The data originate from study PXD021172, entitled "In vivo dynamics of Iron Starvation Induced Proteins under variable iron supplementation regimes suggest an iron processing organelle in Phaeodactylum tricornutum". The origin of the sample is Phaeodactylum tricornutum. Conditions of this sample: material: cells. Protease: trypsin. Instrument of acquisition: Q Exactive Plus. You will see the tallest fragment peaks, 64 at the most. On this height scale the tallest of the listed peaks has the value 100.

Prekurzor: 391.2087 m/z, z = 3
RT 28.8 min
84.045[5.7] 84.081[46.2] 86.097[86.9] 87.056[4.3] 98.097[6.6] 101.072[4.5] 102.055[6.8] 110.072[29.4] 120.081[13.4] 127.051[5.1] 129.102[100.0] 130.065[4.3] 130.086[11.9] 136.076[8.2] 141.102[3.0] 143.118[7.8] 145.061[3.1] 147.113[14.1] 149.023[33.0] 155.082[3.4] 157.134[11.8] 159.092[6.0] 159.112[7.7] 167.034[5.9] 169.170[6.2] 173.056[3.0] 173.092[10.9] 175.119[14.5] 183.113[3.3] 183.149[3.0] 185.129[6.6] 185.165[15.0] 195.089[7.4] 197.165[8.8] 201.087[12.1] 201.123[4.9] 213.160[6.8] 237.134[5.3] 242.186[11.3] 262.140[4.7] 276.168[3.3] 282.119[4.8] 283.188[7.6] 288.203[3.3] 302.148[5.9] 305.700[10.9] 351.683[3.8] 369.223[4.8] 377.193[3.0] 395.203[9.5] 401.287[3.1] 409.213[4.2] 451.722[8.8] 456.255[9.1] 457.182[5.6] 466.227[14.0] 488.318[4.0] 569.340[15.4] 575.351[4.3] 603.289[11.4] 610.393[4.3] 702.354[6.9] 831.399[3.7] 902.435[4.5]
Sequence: (cam)-VIAEVHGFDK
How sure: 0.70
Neutral mass: 1170.604 Da
Peak labels:
84.045[5.7] [imm(E-H2O)] 84.081[46.2] [imm(K-NH3)] 86.097[86.9] [imm(L/I)] 87.056[4.3] [none] 98.097[6.6] [none] 101.072[4.5] [none] 102.055[6.8] [imm(E)] 110.072[29.4] [imm(H)] 120.081[13.4] [imm(F)] 127.051[5.1] [none] 129.102[100.0] [a1] 130.065[4.3] [none] 130.086[11.9] [y1-NH3] 136.076[8.2] [none] 141.102[3.0] [none] 143.118[7.8] [none] 145.061[3.1] [none] 147.113[14.1] [y1] 149.023[33.0] [none] 155.082[3.4] [none] 157.134[11.8] [internal IA-CO] 159.092[6.0] [none] 159.112[7.7] [none] 167.034[5.9] [none] 169.170[6.2] [none] 173.056[3.0] [none] 173.092[10.9] [internal AE-CO] 175.119[14.5] [none] 183.113[3.3] [none] 183.149[3.0] [none] 185.129[6.6] [internal IA] 185.165[15.0] [none] 195.089[7.4] [internal HG] 197.165[8.8] [none] 201.087[12.1] [internal AE] 201.123[4.9] [none] 213.160[6.8] [none] 237.134[5.3] [internal VH] 242.186[11.3] [a2] 262.140[4.7] [y2] 276.168[3.3] [none] 282.119[4.8] [none] 283.188[7.6] [none] 288.203[3.3] [none] 302.148[5.9] [y5++] 305.700[10.9] [none] 351.683[3.8] [y6++] 369.223[4.8] [none] 377.193[3.0] [none] 395.203[9.5] [none] 401.287[3.1] [none] 409.213[4.2] [none] 451.722[8.8] [y8++] 456.255[9.1] [none] 457.182[5.6] [internal HGFD] 466.227[14.0] [y4] 488.318[4.0] [none] 569.340[15.4] [none] 575.351[4.3] [none] 603.289[11.4] [y5] 610.393[4.3] [none] 702.354[6.9] [y6] 831.399[3.7] [y7] 902.435[4.5] [y8]